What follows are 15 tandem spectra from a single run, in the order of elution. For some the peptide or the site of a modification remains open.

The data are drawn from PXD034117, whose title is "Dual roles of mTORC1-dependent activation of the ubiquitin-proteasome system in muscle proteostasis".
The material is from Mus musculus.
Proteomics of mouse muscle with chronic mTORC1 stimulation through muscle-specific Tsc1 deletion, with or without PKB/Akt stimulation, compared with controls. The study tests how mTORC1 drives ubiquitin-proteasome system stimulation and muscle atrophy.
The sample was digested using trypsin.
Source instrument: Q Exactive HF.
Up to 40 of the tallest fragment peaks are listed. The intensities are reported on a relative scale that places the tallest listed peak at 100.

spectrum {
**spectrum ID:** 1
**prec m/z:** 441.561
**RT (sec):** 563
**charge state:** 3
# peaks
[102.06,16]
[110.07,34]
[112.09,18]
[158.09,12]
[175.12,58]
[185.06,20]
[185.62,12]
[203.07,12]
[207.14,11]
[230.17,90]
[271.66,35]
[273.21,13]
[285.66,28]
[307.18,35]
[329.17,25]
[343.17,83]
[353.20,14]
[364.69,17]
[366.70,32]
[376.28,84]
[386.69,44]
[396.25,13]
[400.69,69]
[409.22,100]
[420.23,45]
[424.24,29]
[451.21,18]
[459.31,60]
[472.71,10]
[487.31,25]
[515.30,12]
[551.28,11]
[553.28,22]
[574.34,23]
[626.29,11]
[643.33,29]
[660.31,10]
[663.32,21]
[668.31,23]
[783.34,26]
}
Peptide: unassigned

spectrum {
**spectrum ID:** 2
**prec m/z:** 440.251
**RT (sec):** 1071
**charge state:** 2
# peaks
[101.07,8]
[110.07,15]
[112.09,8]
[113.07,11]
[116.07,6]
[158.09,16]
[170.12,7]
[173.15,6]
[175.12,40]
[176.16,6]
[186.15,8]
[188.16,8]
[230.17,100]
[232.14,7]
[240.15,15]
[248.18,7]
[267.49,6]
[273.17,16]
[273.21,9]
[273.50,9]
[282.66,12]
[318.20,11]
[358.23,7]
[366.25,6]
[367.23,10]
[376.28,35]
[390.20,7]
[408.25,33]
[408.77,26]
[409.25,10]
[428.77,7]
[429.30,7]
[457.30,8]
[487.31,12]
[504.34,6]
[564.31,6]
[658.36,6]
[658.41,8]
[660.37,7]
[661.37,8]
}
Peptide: not identified

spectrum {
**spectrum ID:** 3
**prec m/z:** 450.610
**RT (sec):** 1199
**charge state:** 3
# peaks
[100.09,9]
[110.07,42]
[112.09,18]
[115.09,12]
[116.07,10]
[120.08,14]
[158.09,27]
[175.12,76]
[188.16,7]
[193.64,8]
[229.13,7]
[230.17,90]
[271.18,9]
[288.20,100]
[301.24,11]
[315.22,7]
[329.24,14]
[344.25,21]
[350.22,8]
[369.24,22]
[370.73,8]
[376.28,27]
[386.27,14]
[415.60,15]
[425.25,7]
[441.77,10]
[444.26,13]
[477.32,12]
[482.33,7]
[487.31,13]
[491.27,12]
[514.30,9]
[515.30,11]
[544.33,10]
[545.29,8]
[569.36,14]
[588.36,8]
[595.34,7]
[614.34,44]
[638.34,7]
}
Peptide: no confident match

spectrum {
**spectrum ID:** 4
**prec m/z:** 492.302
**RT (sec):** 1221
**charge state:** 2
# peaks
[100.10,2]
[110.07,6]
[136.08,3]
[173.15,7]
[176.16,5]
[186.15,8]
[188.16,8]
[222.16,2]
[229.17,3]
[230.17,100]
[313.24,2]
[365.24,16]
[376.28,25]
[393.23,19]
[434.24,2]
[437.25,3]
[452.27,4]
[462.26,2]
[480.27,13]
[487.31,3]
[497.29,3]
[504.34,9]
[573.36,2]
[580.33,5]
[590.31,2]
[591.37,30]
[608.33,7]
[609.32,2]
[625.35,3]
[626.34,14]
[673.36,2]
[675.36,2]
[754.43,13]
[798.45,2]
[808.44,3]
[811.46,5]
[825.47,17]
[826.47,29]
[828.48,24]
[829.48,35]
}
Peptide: no peptide assigned

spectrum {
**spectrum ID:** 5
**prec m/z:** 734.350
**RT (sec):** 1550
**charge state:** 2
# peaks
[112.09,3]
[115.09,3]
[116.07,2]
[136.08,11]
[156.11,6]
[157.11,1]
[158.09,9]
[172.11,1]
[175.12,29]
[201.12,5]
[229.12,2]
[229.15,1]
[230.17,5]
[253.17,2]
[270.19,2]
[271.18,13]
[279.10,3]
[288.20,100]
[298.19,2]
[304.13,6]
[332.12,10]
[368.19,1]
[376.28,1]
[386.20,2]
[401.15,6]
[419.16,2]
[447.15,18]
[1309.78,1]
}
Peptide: unknown

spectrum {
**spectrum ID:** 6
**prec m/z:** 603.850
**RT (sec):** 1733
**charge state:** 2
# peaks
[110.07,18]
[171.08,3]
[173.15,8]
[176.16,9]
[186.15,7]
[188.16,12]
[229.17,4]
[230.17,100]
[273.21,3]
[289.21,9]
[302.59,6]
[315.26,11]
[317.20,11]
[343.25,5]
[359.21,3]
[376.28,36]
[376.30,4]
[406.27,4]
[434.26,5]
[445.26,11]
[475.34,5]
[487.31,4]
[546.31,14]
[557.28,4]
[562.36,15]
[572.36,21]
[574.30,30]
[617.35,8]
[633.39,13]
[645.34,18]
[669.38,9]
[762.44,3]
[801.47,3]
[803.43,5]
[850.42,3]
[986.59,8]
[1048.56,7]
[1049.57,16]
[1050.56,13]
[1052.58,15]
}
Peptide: (+229.16)-GADTAWK(+229.16) - 25%
Ions assigned:
230.17 → intact tag
359.21 → y4-NH3++
376.28 → y1
445.26 → a3
546.31 → a4
562.36 → y2
574.30 → b4
617.35 → a5
633.39 → y3
645.34 → b5

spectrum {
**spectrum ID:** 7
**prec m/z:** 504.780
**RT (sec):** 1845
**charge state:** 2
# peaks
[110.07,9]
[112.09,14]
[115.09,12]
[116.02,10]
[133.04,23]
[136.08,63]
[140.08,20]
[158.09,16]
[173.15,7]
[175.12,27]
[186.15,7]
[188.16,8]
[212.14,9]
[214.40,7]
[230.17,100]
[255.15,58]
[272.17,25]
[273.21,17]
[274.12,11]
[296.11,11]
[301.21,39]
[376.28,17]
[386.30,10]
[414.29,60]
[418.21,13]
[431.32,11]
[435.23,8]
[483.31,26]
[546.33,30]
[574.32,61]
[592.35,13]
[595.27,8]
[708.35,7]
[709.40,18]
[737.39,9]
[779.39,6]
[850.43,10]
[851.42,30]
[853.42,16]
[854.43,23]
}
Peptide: unassigned

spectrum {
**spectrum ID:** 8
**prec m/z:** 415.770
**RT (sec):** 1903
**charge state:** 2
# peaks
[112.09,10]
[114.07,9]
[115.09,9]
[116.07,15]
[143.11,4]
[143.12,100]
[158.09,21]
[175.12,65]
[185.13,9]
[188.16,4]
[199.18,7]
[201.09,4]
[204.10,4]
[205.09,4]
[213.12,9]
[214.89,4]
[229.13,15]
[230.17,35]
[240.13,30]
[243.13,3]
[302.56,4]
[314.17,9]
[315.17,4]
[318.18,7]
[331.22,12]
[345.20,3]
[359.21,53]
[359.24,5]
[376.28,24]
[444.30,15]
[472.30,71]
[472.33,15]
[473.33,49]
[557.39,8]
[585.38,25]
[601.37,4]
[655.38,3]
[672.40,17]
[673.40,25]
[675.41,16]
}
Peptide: unassigned

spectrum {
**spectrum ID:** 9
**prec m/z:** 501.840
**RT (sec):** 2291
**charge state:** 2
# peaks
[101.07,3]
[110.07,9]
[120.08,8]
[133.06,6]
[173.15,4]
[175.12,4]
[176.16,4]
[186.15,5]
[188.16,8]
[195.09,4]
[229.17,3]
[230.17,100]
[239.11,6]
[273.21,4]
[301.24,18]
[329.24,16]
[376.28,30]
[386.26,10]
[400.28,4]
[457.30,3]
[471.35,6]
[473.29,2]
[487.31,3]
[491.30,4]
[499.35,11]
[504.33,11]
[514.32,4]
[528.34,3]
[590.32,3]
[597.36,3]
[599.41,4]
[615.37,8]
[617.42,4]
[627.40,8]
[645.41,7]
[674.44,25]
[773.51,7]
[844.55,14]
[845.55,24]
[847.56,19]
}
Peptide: unknown

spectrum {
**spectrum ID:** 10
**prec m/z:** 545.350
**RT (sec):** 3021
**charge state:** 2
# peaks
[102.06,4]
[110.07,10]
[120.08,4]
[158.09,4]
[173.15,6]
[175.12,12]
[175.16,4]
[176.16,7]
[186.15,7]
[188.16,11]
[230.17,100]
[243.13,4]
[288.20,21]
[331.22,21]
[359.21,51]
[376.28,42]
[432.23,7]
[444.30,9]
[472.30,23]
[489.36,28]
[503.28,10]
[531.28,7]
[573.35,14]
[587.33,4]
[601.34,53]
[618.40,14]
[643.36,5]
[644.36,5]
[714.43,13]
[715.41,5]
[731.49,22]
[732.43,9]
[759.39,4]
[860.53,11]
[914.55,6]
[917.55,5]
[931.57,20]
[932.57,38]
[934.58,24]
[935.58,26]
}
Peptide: none found

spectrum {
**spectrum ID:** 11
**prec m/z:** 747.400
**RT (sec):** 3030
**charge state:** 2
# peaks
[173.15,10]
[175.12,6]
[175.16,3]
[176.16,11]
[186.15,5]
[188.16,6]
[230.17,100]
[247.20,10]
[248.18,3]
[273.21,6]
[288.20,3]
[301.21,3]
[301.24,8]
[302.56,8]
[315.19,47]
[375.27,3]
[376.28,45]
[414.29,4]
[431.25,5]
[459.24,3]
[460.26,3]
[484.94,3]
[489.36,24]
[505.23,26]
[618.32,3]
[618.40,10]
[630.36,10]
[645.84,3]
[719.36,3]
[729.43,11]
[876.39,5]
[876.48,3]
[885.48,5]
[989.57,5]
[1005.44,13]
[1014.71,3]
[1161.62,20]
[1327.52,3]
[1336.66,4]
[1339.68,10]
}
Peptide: (+229.16)-MEQEEELK(+229.16) - 55%
Ions assigned:
230.17 → intact tag
376.28 → y1
489.36 → y2
618.32 → b3
618.40 → y3
729.43 → y4-H2O
876.39 → b5
876.48 → y5
1005.44 → b6

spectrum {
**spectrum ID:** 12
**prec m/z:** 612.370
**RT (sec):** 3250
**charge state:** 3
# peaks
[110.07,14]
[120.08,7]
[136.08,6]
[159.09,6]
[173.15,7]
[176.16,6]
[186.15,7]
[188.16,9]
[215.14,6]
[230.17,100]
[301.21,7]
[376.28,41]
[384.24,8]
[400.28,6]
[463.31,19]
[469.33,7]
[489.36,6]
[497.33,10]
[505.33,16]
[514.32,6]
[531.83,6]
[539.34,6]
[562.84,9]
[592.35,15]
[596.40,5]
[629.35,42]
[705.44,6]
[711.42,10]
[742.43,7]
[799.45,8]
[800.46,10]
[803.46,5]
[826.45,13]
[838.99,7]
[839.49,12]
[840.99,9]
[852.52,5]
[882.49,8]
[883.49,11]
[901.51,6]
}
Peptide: (+229.16)-PGLVDDFEK(+229.16)K(+229.16) - 90%
Ions assigned:
120.08 → imm F
230.17 → intact tag
376.28 → y1
384.24 → b2
469.33 → a3
497.33 → b3
505.33 → y4++
562.84 → y5++
596.40 → b4
711.42 → b5
826.45 → b6

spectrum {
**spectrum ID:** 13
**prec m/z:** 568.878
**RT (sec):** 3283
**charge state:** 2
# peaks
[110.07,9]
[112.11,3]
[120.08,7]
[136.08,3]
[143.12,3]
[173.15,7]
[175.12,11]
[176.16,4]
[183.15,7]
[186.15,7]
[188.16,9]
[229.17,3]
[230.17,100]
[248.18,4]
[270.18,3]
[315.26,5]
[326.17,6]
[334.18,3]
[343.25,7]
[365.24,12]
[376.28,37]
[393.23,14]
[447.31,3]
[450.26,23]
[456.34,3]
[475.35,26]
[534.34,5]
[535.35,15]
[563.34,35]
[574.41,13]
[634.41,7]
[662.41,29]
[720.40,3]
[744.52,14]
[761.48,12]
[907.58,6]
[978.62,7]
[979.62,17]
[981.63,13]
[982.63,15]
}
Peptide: not identified

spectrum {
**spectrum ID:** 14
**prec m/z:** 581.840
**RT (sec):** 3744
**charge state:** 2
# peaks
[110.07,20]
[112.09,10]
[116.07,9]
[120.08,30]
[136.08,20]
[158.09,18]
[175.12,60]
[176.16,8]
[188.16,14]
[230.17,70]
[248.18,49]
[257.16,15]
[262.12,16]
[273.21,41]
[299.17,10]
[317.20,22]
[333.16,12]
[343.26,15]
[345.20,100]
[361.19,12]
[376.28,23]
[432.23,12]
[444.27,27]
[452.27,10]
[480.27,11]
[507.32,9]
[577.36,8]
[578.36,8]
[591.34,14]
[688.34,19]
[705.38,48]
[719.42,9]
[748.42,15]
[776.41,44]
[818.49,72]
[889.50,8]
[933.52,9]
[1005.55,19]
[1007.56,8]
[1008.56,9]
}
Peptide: no reliable match

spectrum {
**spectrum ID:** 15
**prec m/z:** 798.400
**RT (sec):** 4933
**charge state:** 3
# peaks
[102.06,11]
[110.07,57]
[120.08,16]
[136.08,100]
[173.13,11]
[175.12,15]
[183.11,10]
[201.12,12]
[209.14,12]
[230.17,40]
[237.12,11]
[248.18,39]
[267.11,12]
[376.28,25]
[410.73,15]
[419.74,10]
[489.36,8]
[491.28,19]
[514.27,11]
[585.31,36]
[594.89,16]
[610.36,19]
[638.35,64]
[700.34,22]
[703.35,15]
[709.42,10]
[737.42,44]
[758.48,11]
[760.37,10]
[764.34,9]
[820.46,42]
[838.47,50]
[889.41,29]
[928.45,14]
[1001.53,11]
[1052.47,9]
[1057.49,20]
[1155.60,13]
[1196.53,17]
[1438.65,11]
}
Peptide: unknown